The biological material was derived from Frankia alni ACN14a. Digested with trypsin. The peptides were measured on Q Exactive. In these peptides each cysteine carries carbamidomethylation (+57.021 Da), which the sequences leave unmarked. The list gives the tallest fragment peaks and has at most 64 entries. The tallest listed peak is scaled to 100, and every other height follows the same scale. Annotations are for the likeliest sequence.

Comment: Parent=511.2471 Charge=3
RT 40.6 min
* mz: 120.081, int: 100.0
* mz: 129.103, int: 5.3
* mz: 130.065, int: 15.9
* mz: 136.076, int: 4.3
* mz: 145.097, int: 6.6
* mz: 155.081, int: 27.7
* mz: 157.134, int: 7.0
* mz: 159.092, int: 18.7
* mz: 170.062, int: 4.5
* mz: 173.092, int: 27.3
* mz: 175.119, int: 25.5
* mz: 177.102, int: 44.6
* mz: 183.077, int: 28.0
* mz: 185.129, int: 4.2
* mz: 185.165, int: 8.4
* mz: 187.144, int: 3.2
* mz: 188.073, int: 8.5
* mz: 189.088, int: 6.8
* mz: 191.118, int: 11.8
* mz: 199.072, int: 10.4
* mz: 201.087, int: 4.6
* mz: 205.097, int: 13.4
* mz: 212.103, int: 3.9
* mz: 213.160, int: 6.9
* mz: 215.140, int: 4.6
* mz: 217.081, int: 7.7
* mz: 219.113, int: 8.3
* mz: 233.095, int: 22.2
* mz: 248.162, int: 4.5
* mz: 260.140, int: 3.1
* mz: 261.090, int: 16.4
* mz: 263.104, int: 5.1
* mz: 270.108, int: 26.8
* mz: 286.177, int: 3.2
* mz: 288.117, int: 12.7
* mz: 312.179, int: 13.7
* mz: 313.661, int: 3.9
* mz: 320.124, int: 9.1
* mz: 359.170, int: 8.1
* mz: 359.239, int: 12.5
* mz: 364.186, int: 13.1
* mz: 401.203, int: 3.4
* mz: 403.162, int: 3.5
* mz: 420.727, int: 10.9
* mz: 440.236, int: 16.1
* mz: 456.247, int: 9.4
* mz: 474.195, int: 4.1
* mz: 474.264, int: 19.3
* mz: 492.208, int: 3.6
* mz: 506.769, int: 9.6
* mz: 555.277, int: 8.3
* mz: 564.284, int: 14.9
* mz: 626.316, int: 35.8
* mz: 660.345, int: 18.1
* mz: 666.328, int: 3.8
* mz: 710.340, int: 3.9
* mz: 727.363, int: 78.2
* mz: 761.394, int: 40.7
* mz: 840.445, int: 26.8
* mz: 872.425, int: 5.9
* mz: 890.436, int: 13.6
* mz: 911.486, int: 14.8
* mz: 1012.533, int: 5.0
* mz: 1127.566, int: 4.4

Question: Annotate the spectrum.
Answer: 120.081 F immonium | 157.134 AI-CO internal | 159.092 W immonium | 173.092 a2 | 175.119 y1 | 177.102 GF-CO internal | 183.077 b2-H2O | 185.129 AI internal | 187.144 IT-CO internal | 189.088 DT-CO internal | 199.072 DT-H2O internal | 201.087 b2 | 205.097 GF internal | 215.140 IT internal | 217.081 DT internal | 263.104 FD internal | 270.108 DTA-H2O internal | 286.177 TAI internal | 288.117 DTA internal | 312.179 y2 | 313.661 y4^2+ | 320.124 GFD internal | 364.186 y5^2+ | 401.203 DTAI internal | 420.727 y6^2+ | 440.236 y3 | 456.247 y7^2+ | 506.769 y8^2+ | 555.277 y9-H2O^2+ | 564.284 y9^2+ | 626.316 y4 | 666.328 y11^2+ | 710.340 y5-NH3 | 727.363 y5 | 840.445 y6 | 911.486 y7 | 1012.533 y8 | 1127.566 y9

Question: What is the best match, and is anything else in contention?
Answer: EAGFDTAITWQHR
Probability correct: 99%
Next best: nothing close
Apparently also in the isolation window: METWDAIR (2+), giving 261.090 b2 | 359.239 y3 | 474.264 y4 | 660.345 y5 | 761.394 y6 | 890.436 y7